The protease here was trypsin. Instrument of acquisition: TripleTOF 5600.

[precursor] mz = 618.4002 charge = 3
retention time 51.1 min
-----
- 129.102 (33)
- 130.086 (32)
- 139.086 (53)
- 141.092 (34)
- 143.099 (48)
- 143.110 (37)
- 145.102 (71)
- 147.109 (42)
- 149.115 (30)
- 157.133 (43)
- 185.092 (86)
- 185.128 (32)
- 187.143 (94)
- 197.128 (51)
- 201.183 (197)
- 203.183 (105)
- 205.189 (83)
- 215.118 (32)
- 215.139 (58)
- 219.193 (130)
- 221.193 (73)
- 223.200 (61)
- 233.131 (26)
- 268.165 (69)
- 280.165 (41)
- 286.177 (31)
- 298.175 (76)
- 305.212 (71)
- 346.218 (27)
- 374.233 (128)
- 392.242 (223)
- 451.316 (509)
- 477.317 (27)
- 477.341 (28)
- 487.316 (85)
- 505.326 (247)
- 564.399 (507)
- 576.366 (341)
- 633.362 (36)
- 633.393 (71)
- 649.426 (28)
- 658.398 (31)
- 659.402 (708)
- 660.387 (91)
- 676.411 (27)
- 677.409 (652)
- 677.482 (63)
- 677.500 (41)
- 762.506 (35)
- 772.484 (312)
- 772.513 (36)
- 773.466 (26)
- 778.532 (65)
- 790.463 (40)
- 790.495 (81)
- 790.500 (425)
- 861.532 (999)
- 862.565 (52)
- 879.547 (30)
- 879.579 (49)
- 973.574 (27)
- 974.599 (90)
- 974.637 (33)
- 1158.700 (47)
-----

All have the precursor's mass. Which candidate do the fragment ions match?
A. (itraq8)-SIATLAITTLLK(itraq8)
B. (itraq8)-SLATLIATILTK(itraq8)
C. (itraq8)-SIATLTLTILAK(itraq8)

Answer: A
Number of matched b and y ions: 11 for A, 9 for B and 6 for C.

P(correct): 99%
Peaks accounted for:
861.53  b6+
659.40  b4-H2O+
677.41  b4+
451.32  y1+
564.40  y2+
790.50  b5+
576.37  b3+
772.48  b5-H2O+
505.33  b2+
392.24  b1+
187.14  internal TL-CO
487.32  b2-H2O+
305.21  cleaved tag
268.17  internal IAT-H2O
778.53  y4+
677.48  y3+
215.14  internal TL
197.13  internal TL-H2O
879.58  y5+
1158.70  b9-H2O+
157.13  internal IA-CO
185.13  internal IA
286.18  internal IAT